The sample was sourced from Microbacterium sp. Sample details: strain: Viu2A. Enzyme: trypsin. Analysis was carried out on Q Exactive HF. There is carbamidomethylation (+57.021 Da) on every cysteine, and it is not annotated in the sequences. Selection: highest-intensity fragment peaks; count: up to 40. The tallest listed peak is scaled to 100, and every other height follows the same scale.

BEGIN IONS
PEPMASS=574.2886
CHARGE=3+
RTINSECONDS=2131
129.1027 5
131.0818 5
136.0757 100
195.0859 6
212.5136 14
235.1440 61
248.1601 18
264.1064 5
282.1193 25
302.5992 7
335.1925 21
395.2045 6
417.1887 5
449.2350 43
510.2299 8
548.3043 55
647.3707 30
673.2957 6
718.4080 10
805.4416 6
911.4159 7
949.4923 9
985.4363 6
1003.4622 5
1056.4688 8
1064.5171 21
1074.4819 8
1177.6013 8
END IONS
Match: VYSGHLDSGSAVVNSTK
Match probability: 99%
Not ruled out: -
PTMs: none
Chemical formula: C73H117N21O27
Monoisotopic mass: 1719.8428 Da
Precursor mass error: +0.7 ppm
Share of listed intensity explained: 89%
Bonds covered: 10 of 16
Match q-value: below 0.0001
Source protein: Elongation factor G (fusA, A0A4Y4B0X9)
Position in protein: 338-354
Measured neutral mass: 1719.844 Da
Residues whose order the peaks leave open: V1-H5, S8-G9, T16-K17
Ions assigned: 248.1601 -> y2; 335.1925 -> y3; 449.2350 -> y4; 548.3043 -> y5; 647.3707 -> y6; 718.4080 -> y7; 805.4416 -> y8; 949.4923 -> y10; 1064.5171 -> y11; 1177.6013 -> y12; 1074.4819 -> b11; 129.1027 -> y1-H2O; 985.4363 -> b10-H2O; 1056.4688 -> b11-H2O; 235.1440 -> a2; 195.0859 -> GH internal; 264.1064 -> SGH-H2O internal; 282.1193 -> SGH internal; 395.2045 -> SGHL internal; 136.0757 -> Imm-Y